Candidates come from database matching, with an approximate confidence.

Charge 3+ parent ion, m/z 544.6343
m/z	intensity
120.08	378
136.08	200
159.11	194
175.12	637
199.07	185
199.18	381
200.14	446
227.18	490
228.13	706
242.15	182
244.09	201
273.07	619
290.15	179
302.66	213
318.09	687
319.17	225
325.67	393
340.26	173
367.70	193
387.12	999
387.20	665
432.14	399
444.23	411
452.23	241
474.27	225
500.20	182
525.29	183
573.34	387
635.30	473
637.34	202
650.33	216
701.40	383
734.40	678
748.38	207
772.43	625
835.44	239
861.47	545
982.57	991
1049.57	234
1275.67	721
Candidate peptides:
* HVSQPTPLAQVIEGR, secure
Modified residues: none | Mass error: +1.2 ppm | Cleavages seen: 7 of 14 | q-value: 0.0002 | Species: Trichoplusia ni | Neutral mass: 1630.881 Da
Marked peaks:
175.12 → y1
474.27 → y4
573.34 → y5
701.40 → y6
772.43 → y7
982.57 → y9
452.23 → b4
650.33 → b6
325.67 → b6^2

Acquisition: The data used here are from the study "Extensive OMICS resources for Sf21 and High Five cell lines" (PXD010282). Species listed for the study: Spodoptera frugiperda and Trichoplusia ni. Sample details: strain: High Five; material: cells; extract: tryptic peptides, high pH reversed-phase prefractionated; method: MaxQuant Andromeda peak list, HCD FTMS. Digestion protease: trypsin. Fragment m/z values are singly charged equivalents where a charge could be assigned, and as recorded otherwise.